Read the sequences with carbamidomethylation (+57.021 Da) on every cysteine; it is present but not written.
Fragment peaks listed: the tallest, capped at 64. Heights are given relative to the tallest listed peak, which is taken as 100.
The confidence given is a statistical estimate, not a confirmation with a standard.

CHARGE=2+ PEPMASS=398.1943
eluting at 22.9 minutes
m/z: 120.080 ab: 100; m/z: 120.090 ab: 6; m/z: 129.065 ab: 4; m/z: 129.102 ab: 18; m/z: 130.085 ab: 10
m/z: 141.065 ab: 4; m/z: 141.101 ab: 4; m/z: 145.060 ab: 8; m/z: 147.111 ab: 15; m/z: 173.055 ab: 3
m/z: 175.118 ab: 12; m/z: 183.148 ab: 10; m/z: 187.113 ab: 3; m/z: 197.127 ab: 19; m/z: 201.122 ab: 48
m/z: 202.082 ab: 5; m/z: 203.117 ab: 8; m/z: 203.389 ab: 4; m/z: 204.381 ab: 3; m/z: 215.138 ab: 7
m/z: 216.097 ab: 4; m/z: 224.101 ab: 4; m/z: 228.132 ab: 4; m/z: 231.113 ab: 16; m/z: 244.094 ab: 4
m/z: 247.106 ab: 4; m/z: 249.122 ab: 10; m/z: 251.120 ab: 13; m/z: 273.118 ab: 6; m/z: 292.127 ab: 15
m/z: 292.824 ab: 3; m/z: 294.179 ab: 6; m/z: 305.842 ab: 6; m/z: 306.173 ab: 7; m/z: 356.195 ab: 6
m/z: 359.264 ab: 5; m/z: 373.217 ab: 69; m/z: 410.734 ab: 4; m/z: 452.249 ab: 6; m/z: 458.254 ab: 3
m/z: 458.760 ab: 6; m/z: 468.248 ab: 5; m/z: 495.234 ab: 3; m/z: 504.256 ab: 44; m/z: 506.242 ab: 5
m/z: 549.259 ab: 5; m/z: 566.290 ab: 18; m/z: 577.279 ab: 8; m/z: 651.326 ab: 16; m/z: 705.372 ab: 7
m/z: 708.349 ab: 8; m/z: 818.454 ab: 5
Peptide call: SGFMPTR (confidence 0.95)
Molecular formula: C34H54N10O10S
Calculated monoisotopic mass: 794.3745 Da
Precursor mass error: -0.6 ppm
Share of listed intensity explained: 45%
Bond coverage: 5 of 6
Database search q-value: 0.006
Protein match: Serine/threonine-protein kinase plk-1 (plk-1, P34331)
Neutral mass: 794.374 Da
Stretches of unproven order: P5-T6
Identified fragments: 120.080 = immonium F | 145.060 = b2 | 175.118 = y1 | 292.127 = b3 | 356.195 = y3-NH3 | 373.217 = y3 | 504.256 = y4 | 651.326 = y5 | 708.349 = y6

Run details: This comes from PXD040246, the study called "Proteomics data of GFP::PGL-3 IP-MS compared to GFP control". The sample was obtained from Caenorhabditis elegans. Sample details: material: embryos; treatment: heat stress (26 °C); extract: GFP-Trap immunoprecipitation. Proteins were proteolysed with trypsin. Spectra from Orbitrap Exploris 480, fragmentation method HCD.